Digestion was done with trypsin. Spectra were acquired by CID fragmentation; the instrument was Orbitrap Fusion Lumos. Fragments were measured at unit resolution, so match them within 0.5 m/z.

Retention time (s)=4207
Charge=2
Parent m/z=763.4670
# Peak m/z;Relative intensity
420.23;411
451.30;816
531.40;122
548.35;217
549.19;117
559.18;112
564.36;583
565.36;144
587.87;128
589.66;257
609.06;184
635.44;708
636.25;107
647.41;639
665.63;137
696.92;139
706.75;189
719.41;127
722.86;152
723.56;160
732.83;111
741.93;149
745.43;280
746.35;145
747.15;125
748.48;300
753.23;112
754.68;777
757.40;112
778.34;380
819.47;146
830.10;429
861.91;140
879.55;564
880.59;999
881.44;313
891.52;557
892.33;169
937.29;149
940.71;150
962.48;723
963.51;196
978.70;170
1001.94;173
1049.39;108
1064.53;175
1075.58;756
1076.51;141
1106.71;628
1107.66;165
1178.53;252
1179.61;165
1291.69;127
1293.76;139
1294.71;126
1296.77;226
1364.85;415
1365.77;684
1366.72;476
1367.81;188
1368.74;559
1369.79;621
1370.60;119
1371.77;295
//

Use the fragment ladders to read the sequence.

The 2+ precursor ion, m/z 763.4670, has neutral mass 1524.919 Da.

From a start of water plus a proton (19.018), the y ions read from the C-terminal end:
y1 451.30: +432.28 = K(+304.21)
y2 564.36: +113.06 = L/I
y3 635.44: +71.08 = A
y4 748.48: +113.04 = L/I
y5 879.55: +131.07 = M
y6 978.70: +99.15 = V
y7 1106.71: +128.01 = Q
The last y ion falls 419.22 short of MH+, which corresponds to D with the terminal +304.21

Reading the b ions from the N-terminus, with a proton (1.007) as the start:
b1 420.23: +419.22 = D with the terminal +304.21
b2 548.35: +128.12 = Q
b3 647.41: +99.06 = V
b4 778.34: +130.93 = M
b5 891.52: +113.18 = L/I
b6 962.48: +70.96 = A
b7 1075.58: +113.10 = L/I
From the last b ion to the whole peptide (MH+, less water): 432.34 = K(+304.21)

The peptide comes out as (tmtpro)-DQVMLALK(tmtpro), calculated mass 1524.919 Da. The steps do not tell L from I, so the letters chosen there are not shown by the ladders.

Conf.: almost certain, 99%
Annotated peaks: 420.23 [b1], 451.30 [y1], 548.35 [b2], 564.36 [y2], 565.36 [y2 isotope], 635.44 [y3], 636.25 [y3 isotope], 647.41 [b3], 748.48 [y4], 754.68 [parent-H2O++], 778.34 [b4], 879.55 [y5], 891.52 [b5], 892.33 [b5 isotope], 962.48 [b6], 963.51 [b6 isotope], 978.70 [y6], 1075.58 [b7], 1076.51 [b7 isotope], 1106.71 [y7], 1107.66 [y7 isotope]